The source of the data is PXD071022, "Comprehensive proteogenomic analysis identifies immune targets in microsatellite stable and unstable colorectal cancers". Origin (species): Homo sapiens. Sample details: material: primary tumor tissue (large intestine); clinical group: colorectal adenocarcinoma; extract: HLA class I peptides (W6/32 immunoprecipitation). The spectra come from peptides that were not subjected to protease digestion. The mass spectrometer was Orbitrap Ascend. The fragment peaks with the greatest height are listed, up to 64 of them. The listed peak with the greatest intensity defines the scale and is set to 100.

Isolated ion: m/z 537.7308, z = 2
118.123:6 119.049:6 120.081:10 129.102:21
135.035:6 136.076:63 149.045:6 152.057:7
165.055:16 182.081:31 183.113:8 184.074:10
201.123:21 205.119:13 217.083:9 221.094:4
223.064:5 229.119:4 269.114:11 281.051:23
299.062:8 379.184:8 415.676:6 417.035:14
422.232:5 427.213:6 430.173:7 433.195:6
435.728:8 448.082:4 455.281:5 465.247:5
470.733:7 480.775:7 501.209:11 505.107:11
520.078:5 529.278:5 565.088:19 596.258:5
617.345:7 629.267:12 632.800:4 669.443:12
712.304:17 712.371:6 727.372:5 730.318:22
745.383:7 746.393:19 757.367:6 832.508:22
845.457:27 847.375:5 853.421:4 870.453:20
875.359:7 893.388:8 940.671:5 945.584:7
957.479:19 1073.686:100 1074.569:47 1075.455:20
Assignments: y1 at 182.081, b3 at 430.173, b4 at 501.209, b5 at 629.267, b6 at 730.318, b7 at 893.388, b6-18 at 712.304, imm. Y at 136.076
Candidate peptides:
- YEHAQTYY (99%)
Formula: C50H63N11O16 | Mass error: +1.5 ppm | Matched intensity: 20% | Bonds covered: 5 of 7 | Protein's organism: Homo sapiens | Order not fixed by the main ion series: Y1-H3